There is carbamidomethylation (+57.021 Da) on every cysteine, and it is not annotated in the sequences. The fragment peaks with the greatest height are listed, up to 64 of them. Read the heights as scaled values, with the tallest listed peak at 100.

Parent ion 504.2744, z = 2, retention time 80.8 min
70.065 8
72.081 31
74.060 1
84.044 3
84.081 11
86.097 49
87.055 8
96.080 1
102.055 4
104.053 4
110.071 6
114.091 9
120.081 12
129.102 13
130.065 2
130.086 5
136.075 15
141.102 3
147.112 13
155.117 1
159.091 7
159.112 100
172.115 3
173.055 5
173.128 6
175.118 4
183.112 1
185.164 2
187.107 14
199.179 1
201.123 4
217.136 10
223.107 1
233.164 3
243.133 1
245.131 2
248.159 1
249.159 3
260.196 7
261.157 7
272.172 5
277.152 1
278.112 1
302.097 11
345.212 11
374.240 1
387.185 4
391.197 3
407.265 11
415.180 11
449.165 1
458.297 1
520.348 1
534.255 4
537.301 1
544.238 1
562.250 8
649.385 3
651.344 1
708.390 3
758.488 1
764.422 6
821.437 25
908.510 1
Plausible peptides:
- SVGDEIFIK - almost certain
Molecular formula: C46H74N10O15
Monoisotopic mass: 1006.5335 Da
Intensity explained: 69%
Bonds covered: 7 of 8
Protein match: Flavin reductase like domain-containing protein (MEDL_34608, A0A8S3SWM5)
Position in protein: 277-285
Observed mass: 1006.534 Da
Order taken from the database: S1-V2
Peak labels: a2 = 159.112 | imm(L/I) = 86.097 | imm(V) = 72.081 | y7 = 821.437 | b2 = 187.107 | y1-H2O = 129.102 | y1 = 147.112 | imm(F) = 120.081 | int. GDE = 302.097 | y3 = 407.265 | imm(K-NH3) = 84.081 | int. GDEI = 415.180 | int. IF = 261.157 | y2 = 260.196 | y6 = 764.422 | y1-NH3 = 130.086 | int. GD = 173.055 | imm(E) = 102.055 | y5 = 649.385 | imm(E-H2O) = 84.044 | int. IF-CO = 233.164 | y4 = 520.348 | int. IFI = 374.240 | int. EI = 243.133

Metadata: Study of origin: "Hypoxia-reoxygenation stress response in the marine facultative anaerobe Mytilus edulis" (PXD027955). Species: Mytilus edulis. Sample details: material: digestive gland mitochondria; extract: phosphoprotein enrichment; treatment: hypoxia-reoxygenation (10 min anoxia, 15 min reoxygenation). Protein cleavage by trypsin. Data acquired on Q Exactive.